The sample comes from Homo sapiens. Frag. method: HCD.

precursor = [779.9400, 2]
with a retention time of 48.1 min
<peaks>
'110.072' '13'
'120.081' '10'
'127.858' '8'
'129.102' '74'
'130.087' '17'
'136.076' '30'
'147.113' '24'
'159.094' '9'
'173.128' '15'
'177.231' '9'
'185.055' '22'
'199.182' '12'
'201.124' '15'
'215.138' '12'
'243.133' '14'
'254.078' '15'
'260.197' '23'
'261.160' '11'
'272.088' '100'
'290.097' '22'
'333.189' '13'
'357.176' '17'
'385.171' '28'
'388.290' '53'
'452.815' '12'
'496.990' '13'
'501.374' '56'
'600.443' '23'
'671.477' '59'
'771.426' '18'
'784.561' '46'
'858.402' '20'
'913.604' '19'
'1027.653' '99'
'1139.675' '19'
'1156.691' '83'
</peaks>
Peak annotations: 272.09 [b_3-H2O]; 1027.65 [y_9]; 1156.69 [y_10]; 671.48 [y_6]; 501.37 [y_4]; 388.29 [y_3]; 784.56 [y_7]; 385.17 [b_4-H2O]; 600.44 [y_5]; 260.20 [y_2]; 290.10 [b_3]; 185.06 [b_2-H2O]; 913.60 [y_8]; 1139.68 [y_10-NH3]; 771.43 [precursor-NH3++]; 357.18 [internal LEN]; 173.13 [internal SL-CO]; 201.12 [internal SL]; 243.13 [internal LE]; 215.14 [internal LE-CO]
Best match: DSSLENEIAVLKKI (99%)
Calculated monoisotopic mass: 1557.8614 Da | Mass error: +2.6 ppm | Matched intensity: 72% | Bonds covered: 10 of 13 | Organism: Homo sapiens | Precursor neutral mass: 1557.865 Da